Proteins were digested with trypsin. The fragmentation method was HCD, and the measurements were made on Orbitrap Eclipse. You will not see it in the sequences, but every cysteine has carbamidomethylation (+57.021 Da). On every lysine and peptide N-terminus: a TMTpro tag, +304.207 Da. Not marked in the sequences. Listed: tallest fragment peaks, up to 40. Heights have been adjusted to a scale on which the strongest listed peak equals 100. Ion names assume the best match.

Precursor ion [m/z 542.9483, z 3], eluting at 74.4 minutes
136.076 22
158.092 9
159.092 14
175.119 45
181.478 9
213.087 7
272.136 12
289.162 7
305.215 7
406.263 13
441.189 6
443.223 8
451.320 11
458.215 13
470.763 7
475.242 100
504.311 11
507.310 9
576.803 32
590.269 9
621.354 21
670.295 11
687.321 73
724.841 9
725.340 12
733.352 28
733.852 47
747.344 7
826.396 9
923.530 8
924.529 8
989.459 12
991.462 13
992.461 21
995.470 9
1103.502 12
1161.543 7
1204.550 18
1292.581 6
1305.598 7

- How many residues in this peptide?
  10 amino acid residues.

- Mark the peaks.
  y1 175.119, y2 289.162, y3 475.242, y4 590.269, y5 687.321, b1 406.263, b2 507.310, b3 621.354, b5^2 470.763, b7^2 576.803, y1-NH3 158.092, y2-NH3 272.136, y3-NH3 458.215, y5-NH3 670.295, y6-NH3 826.396, y7-NH3 989.459, y8-NH3 1103.502, y9-NH3 1204.550, internal PD 213.087, Imm-Y 136.076, Imm-W 159.092, whole tag 305.215

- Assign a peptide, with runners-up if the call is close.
  1. TTNYRPDWNR (prob. 99%)

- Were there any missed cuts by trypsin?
  Count: 0.